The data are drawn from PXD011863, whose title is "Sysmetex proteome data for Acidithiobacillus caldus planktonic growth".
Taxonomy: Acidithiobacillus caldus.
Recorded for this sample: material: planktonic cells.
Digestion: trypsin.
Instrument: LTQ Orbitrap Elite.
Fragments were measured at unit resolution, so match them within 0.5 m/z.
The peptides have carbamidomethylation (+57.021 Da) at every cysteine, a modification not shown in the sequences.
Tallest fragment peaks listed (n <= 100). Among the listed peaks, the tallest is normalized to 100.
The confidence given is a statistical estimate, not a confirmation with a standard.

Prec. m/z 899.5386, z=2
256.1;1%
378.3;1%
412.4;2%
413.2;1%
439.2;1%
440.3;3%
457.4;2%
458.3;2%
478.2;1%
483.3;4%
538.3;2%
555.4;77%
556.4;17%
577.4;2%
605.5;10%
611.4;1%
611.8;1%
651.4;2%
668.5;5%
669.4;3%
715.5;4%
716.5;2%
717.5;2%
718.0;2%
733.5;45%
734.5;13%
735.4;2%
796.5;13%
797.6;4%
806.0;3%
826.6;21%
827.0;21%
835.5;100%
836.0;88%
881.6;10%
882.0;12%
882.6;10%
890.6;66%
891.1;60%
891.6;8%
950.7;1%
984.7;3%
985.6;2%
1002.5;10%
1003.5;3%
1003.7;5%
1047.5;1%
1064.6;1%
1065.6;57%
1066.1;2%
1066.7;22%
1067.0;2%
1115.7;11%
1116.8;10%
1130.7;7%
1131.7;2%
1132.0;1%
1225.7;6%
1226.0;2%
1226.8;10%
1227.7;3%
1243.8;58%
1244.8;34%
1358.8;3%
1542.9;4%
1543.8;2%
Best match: VRALDLKPGDRVLFAK (high, 99%)
Mods: none
Chemical formula: C82H140N24O21
Calculated mass: 1797.0625 Da
Share of listed intensity explained: 54%
Source protein: Co-chaperonin GroES (groES, A0A1E7YR33)
Residues: 54-69
Species: Acidithiobacillus caldus
Measured neutral mass: 1797.063 Da
Fragment matches:
  577.4 y5
  733.5 y6
  1002.5 y9
  1130.7 y10
  1243.8 y11
  1358.8 y12
  1542.9 y14
  440.3 b4
  555.4 b5
  668.5 b6
  796.5 b7
  1065.6 b10
  717.5 b13++
  826.6 b15++
  715.5 y6-H2O
  984.7 y9-H2O
  1225.7 y11-H2O
  1226.8 y11-NH3
  538.3 b5-NH3
  651.4 b6-NH3
  890.6 precursor-H2O++
  556.4 b5 iso1
  734.5 y6 iso1
  797.6 b7 iso1
  1003.5 y9 iso1
  1131.7 y10 iso1
  1227.7 y11-NH3 iso1
  1244.8 y11 iso1
  1543.8 y14 iso1